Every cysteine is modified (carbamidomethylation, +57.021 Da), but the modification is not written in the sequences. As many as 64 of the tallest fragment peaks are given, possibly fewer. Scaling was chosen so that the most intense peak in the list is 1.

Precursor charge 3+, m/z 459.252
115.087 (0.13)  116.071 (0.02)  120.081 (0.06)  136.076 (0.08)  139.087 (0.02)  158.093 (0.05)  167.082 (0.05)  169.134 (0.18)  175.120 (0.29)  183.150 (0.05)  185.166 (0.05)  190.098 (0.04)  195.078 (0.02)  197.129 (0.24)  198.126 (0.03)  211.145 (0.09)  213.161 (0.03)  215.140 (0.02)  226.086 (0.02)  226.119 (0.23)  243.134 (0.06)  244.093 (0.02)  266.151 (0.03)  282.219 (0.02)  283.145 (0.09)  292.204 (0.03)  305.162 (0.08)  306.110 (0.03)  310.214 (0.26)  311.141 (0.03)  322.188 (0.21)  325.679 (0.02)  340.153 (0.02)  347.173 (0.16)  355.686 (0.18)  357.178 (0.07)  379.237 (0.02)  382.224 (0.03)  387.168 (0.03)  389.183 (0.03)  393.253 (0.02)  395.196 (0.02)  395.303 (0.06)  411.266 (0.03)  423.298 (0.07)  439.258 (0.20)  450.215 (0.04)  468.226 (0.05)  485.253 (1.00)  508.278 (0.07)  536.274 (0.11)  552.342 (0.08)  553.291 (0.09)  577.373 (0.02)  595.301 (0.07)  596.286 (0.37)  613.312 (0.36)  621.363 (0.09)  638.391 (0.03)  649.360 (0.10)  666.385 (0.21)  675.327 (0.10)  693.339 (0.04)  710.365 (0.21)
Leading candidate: IPVIENPQYFR (0.99)
Formula: C65H98N16O17; Theoretical neutral mass: 1374.7296 Da; Matched intensity: 84%; Bonds covered: 9 of 10; Protein: NT-3 growth factor receptor (NTRK3, Q16288); Position in protein: 508-518; Protein's organism: Homo sapiens
Interpreted peaks:
- 175.120: y1
- 322.188: y2
- 485.253: y3
- 613.312: y4
- 710.365: y5
- 355.686: y5^2
- 211.145: b2
- 310.214: b3
- 423.298: b4
- 552.342: b5
- 666.385: b6
- 158.093: y1-17
- 305.162: y2-17
- 468.226: y3-17
- 595.301: y4-18
- 596.286: y4-17
- 693.339: y5-17
- 347.173: y5-17^2
- 292.204: b3-18
- 649.360: b6-17
- 183.150: a2
- 282.219: a3
- 395.303: a4
- 638.391: a6
- 169.134: int. PV-28
- 185.166: int. VI-28
- 197.129: int. PV
- 198.126: int. PQ-28
- 213.161: int. VI
- 215.140: int. IE-28
- 226.119: int. PQ
- 243.134: int. IE
- 244.093: int. EN
- 283.145: int. YF-28
- 311.141: int. YF
- 357.178: int. IEN
- 389.183: int. PQY
- 439.258: int. PVIE
- 120.081: imm(F)
- 136.076: imm(Y)

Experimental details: Taxon: Homo sapiens. Digestion enzyme: trypsin. The experiment used HCD for fragmentation.